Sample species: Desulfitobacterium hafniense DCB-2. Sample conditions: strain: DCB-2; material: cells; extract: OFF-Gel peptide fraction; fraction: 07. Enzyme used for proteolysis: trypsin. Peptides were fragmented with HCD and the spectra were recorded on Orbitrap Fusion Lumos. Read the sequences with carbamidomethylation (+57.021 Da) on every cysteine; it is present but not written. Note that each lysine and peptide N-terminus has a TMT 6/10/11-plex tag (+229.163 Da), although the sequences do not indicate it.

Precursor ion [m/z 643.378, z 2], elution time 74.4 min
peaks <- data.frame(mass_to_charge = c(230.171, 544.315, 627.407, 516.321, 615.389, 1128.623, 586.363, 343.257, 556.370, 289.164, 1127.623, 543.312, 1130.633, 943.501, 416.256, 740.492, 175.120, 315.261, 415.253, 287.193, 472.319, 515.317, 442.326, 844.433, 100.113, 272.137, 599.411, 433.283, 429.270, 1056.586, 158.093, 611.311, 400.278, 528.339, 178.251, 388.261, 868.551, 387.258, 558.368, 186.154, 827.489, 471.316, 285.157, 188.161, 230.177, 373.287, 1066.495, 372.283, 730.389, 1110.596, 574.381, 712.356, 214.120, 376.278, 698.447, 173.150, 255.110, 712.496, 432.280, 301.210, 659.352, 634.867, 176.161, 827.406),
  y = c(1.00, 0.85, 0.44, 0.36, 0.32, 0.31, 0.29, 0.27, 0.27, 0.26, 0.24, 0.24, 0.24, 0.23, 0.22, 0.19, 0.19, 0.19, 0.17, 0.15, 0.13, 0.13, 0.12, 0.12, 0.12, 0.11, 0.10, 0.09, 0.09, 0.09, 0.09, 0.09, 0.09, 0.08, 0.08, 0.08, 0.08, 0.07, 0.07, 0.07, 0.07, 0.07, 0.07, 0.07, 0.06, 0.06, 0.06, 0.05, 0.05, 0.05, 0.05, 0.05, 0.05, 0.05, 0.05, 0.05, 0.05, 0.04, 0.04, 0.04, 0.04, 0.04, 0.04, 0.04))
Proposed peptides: {"LVNALQENR": 0.99}
Calculated monoisotopic mass: 1284.7353 Da | Protein match: Undecaprenyl-phosphate glucose phosphotransferase (Dhaf_4475, B8FWH9) | Residues: 157-165 | Taxon: Desulfitobacterium hafniense | Precursor neutral mass: 1284.741 Da | Order taken from the database: none
Assignments:
y1-NH3+	158.093
y1+	175.120
cleaved tag	230.171
y2-NH3+	272.137
internal VNA	285.157
y2+	289.164
a1+	315.261
b1+	343.257
b2+	442.326
b3+	556.370
a4+	599.411
b4+	627.407
p-NH3++	634.867
y5+	659.352
a5+	712.496
y6+	730.389
b5+	740.492
y7-NH3+	827.406
y7+	844.433
b6+	868.551
y8+	943.501